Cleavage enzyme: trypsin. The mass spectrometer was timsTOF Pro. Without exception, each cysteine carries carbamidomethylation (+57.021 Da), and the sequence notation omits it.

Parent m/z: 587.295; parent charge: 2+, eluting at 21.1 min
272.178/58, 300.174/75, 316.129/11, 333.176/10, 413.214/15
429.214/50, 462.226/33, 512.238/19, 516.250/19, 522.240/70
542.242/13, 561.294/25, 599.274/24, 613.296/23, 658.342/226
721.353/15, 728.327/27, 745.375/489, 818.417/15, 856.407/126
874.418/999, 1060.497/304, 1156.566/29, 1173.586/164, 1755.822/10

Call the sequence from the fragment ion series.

Precursor m/z = 587.295, charge = 2+, neutral mass = 1172.575 Da.

The y ions, taken from the C-terminus, build up from water plus a proton (19.018):
y 333.176: +314.158 = a gap that may be K + W (this step gives no order)
y 462.226: +129.050 = E
y 561.294: +99.068 = V
y 658.342: +97.048 = P
y 745.375: +87.033 = S
y 874.418: +129.043 = E
y 1060.497: +186.079 = W
Subtract the last y ion from the whole peptide (MH+): 113.09 = L/I

b fragments, read from the N-terminus, starting with one proton (1.007):
b2 300.174: +299.167 = a gap that may be L/I + W (this step gives no order)
b3 429.214: +129.040 = E
b4 516.250: +87.036 = S
b5 613.296: +97.046 = P

The steps fix LWESPVE{314.158}, where a mass stands for residues that they leave open. Any L could be I.

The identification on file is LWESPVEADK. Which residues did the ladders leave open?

314.158 = ADK (calculated 314.159)
The peptide's calculated mass is 1172.571 Da.

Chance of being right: 0.99
Peak identities: [(272.178, "a_2"), (300.174, "b_2"), (316.129, "internal WE"), (333.176, "y_3"), (429.214, "b_3"), (462.226, "y_4"), (512.238, "internal PVEAD"), (516.250, "b_4"), (522.240, "y_9-NH3++"), (561.294, "y_5"), (613.296, "b_5"), (658.342, "y_6"), (745.375, "y_7"), (856.407, "y_8-H2O"), (874.418, "y_8"), (1060.497, "y_9"), (1173.586, "parent")]